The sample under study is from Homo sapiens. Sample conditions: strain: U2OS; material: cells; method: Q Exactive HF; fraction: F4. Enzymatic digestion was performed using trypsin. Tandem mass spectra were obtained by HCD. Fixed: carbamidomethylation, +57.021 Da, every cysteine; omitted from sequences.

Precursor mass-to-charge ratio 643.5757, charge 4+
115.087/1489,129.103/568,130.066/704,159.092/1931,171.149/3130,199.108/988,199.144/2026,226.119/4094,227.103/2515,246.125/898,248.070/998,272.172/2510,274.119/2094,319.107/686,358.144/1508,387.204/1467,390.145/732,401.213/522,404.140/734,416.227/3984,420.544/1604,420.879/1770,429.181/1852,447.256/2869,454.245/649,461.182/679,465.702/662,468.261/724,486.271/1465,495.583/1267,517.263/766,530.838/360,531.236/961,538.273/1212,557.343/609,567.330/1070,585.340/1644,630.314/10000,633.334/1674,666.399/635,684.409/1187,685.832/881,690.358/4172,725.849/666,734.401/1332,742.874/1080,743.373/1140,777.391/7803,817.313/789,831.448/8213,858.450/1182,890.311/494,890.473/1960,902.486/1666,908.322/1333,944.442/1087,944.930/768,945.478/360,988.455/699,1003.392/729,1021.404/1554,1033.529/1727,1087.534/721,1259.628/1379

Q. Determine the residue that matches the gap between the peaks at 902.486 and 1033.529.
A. Difference 131.043, in line with methionine (M) (residue mass 131.040).

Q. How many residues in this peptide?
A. Residues: 23.

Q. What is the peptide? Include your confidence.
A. VVSWLVSSDNPQPEMAPPVHEPR
Confidence: 99%
Other contenders: n/a

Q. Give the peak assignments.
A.
m/z 630.31: y11++
m/z 831.45: y7
m/z 226.12: int PQ
m/z 416.23: y7++
m/z 171.15: a2
m/z 227.10: int PE
m/z 272.17: y2
m/z 274.12: int SW
m/z 199.14: b2
m/z 159.09: Imm-W
m/z 429.18: int PEMA
m/z 420.88: y11+++ iso1
m/z 1033.53: y9
m/z 902.49: y8
m/z 585.34: b5
m/z 420.54: y11+++
m/z 358.14: int PEM
m/z 387.20: int SWL
m/z 486.27: int VSWL
m/z 1259.63: y11
m/z 734.40: y6
m/z 495.58: y13+++
m/z 538.27: y4
m/z 684.41: b6
m/z 743.37: y13++ iso1
m/z 944.44: y17++
m/z 742.87: y13++
m/z 567.33: b5-H2O
m/z 199.11: int PE-CO
m/z 246.13: int SW-CO
m/z 685.83: y12-NH3++
m/z 517.26: y9++
m/z 404.14: int SSDN
m/z 1087.53: b10
m/z 454.25: b4-H2O
m/z 666.40: b6-H2O
m/z 557.34: a5
m/z 401.21: y3

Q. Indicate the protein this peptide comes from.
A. Segment polarity protein dishevelled homolog DVL-2 (DVL2, O14641), residues 85 to 107.